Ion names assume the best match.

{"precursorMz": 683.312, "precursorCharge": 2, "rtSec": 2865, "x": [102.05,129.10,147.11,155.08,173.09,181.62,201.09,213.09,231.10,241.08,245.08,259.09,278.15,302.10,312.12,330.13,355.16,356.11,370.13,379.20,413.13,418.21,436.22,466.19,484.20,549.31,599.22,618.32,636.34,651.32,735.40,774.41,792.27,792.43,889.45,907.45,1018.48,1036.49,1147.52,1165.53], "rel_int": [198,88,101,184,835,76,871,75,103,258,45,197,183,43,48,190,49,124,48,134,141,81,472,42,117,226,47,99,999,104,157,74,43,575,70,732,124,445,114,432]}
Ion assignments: 147.11 y1 +K, 278.15 y2 +M, 379.20 y3 +T, 436.22 y4 +G, 549.31 y5 +L, 636.34 y6 +S, 735.40 y7 +V, 792.43 y8 +G, 907.45 y9 +D, 1036.49 y10 +E, 1165.53 y11 +E, 201.09 b2 +AE, 330.13 b3 +E, 129.10 y1-H2O, 418.21 y4-H2O, 618.32 y6-H2O, 774.41 y8-H2O, 889.45 y9-H2O, 1018.48 y10-H2O, 1147.52 y11-H2O, 312.12 b3-H2O, 173.09 a2, 231.10 int(EE-CO), 241.08 int(EE-H2O), 245.08 int(ED), 259.09 int(EE), 302.10 int(EDG), 102.05 imm E
Match: AEEEDGVSLGTMK (confidence 99%)
Calculated mass: 1364.6130 Da
Share of listed intensity explained: 88%
Order not shown by the fragments: A1-E2

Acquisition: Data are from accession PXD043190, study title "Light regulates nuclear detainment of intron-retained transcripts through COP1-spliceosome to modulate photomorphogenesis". The sample originates from Arabidopsis thaliana. Cleavage enzyme: trypsin. Mass spectrometer: Orbitrap Fusion. Fragmentation method: HCD.